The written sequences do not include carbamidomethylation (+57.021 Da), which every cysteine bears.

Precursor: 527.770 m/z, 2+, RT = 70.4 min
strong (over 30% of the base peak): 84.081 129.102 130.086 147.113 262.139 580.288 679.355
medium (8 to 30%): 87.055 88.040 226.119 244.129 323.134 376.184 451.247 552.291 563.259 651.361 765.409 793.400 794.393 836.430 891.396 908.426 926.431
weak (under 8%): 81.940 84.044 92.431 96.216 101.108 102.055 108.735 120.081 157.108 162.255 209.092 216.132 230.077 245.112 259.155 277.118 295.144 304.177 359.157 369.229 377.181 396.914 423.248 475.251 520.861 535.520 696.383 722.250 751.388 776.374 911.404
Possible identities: {"RFFEVNDK": "very strong, 99%"}
Chemical formula: C48H71N13O14 | Theoretical neutral mass: 1053.5243 Da | Explained intensity: 86% | Organism: Helicobacter pylori | Measured neutral mass: 1053.525 Da
Fragment assignments: 84.08 = imm. K-NH3, 580.29 = b4, 129.10 = y1-H2O, 147.11 = y1, 130.09 = y1-NH3, 262.14 = y2, 679.36 = b5, 908.43 = b7, 87.06 = imm. N, 793.40 = b6, 451.25 = b3, 552.29 = a4, 651.36 = a5, 376.18 = y3, 891.40 = b7-NH3, 244.13 = y2-H2O, 765.41 = a6, 563.26 = b4-NH3, 88.04 = imm. D, 423.25 = a3, 359.16 = y3-NH3, 101.11 = imm. K, 776.37 = b6-NH3, 245.11 = y2-NH3, 475.25 = y4, 304.18 = b2, 277.12 = int(FE), 102.06 = imm. E, 120.08 = imm. F, 230.08 = int(ND), 295.14 = int(FF), 84.04 = imm. E-H2O

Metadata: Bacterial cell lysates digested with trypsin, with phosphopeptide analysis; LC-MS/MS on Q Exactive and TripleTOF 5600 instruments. Experimental condition: organism: Helicobacter pylori. Proteolytic enzyme: trypsin.